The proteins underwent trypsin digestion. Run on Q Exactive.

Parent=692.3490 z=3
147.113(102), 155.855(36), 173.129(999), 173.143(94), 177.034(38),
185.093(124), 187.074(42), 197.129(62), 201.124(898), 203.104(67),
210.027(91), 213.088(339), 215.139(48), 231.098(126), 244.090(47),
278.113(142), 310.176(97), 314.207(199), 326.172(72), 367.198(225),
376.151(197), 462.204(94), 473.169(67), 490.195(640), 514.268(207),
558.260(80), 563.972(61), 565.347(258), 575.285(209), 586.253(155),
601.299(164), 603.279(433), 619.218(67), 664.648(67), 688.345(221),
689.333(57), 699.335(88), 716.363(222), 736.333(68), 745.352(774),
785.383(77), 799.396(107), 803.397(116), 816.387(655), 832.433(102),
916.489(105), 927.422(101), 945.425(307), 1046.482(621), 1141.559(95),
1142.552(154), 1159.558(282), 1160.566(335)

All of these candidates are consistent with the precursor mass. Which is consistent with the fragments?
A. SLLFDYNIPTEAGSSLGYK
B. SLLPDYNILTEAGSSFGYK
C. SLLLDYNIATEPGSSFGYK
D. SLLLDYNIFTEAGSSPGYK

B - SLLPDYNILTEAGSSFGYK. The b and y ion matches total 5 for A, 14 for B, 8 for C and 5 for D.

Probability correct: 0.99
Annotated peaks:
173.129: a2
201.124: b2
745.352: y7
816.387: y8
490.195: PDYN internal
1046.482: y10
603.279: PDYNI internal
213.088: PD internal
1160.566: y11+i
945.425: y9
1159.558: y11
367.198: y3
716.363: PDYNIL internal
514.268: y4
314.207: b3
376.151: PDY internal
601.299: y5
1142.552: y11-NH3
278.113: YN internal
231.098: TE internal
185.093: PD-CO internal
803.397: b7
916.489: b8
147.113: y1
927.422: y9-H2O
310.176: y2
1141.559: y11-H2O
785.383: b7-H2O
326.172: LPD internal
203.104: TE-CO internal
197.129: LT-H2O internal
215.139: LT internal